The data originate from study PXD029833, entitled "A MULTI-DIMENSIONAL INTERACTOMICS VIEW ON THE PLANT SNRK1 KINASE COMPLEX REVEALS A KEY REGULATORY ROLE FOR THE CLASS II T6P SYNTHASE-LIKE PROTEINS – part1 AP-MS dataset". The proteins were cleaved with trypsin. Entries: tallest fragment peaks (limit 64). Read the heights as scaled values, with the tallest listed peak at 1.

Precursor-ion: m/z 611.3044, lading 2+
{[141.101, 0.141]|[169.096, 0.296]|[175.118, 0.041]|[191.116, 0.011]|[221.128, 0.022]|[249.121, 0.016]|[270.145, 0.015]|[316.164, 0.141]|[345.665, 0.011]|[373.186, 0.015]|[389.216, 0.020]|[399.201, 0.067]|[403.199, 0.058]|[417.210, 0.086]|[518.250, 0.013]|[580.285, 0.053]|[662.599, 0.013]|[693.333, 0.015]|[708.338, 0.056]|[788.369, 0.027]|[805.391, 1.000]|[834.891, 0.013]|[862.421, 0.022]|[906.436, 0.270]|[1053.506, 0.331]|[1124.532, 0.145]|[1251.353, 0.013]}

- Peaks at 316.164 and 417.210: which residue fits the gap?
  The residue matching the gap of 101.046 is threonine (T), residue mass 101.048.

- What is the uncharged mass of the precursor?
  The m/z less the proton mass (1.00728), all multiplied by 2, is 1220.594 Da.

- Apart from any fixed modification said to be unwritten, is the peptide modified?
  No, none to report.

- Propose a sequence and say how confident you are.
  PAFTPQSGNFR, near certain

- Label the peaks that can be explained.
  - y(1)+, 175.118
- y(5)+, 580.285
- y(6)+, 708.338
- y(7)+, 805.391
- y(7)++, 403.199
- y(8)+, 906.436
- y(9)+, 1053.506
- y(10)+, 1124.532
- b(2)+, 169.096
- b(3)+, 316.164
- b(4)+, 417.210
- y(6)-H2O++, 345.665
- y(7)-NH3+, 788.369
- y(9)-H2O++, 518.250
- b(4)-H2O+, 399.201
- a(2)+, 141.101
- a(4)+, 389.216
- FT-CO internal, 221.128
- FT internal, 249.121